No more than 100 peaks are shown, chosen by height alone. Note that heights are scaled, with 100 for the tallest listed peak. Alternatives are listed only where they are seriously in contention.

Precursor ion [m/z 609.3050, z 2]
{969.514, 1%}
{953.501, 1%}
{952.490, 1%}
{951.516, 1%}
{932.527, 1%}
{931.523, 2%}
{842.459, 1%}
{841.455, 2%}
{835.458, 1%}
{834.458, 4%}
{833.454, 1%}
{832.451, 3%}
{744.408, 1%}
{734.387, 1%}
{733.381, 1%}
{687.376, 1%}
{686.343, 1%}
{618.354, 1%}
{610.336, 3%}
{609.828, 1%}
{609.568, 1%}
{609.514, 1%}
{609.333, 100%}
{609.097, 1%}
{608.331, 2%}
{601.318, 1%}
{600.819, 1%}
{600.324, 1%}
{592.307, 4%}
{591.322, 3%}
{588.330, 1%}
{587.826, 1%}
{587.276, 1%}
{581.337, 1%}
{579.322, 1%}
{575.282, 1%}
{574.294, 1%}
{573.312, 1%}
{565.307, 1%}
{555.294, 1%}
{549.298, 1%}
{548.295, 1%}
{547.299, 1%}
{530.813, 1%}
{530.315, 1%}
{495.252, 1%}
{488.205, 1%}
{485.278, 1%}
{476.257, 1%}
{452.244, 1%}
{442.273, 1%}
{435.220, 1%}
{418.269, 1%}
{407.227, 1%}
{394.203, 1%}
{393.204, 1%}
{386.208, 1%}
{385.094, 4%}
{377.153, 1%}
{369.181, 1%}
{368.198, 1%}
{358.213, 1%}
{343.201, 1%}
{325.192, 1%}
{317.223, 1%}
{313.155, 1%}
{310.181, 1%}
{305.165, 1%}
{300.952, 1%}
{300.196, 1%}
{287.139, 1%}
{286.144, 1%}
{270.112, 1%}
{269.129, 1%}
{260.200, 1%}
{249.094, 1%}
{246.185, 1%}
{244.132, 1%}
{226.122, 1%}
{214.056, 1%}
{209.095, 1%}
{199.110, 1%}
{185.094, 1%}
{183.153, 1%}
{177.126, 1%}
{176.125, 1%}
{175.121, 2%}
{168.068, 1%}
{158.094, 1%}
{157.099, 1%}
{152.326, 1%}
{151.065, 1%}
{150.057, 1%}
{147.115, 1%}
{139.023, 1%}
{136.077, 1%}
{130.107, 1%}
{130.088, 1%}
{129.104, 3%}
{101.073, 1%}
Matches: {"TM(ox)QPYYGTLK": 0.90}
PTMs: oxidation on M2; Molecular formula: C55H84N12O17S; Calculated mass: 1216.5798 Da; Mass error: +12.8 ppm; Bonds covered: 7 of 9; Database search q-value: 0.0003; Neutral mass: 1216.595 Da
Peak identities: 101.073 immonium Q, 129.104 y1-H2O, 130.088 y1-NH3, 130.107 y1-H2O 13C, 136.077 immonium Y, 147.115 y1, 185.094 b2-CH4SO, 249.094 b2, 260.200 y2, 313.155 b3-CH4SO, 377.153 b3, 418.269 y4, 476.257 y8-H2O++, 581.337 y5, 744.408 y6, 841.455 y7, 842.459 y7 13C, 952.490 y8-NH3, 953.501 y8-NH3 13C, 969.514 y8

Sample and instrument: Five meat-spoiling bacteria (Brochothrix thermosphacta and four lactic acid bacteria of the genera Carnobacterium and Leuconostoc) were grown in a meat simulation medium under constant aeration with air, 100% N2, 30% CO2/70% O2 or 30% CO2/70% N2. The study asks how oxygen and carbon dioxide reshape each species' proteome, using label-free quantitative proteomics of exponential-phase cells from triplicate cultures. Conditions of this sample: material: bacterial cells; medium: meat simulation medium; time: exponential growth phase. enzyme=trypsin. Fragmentation was carried out by HCD, with Q Exactive HF-X as the instrument.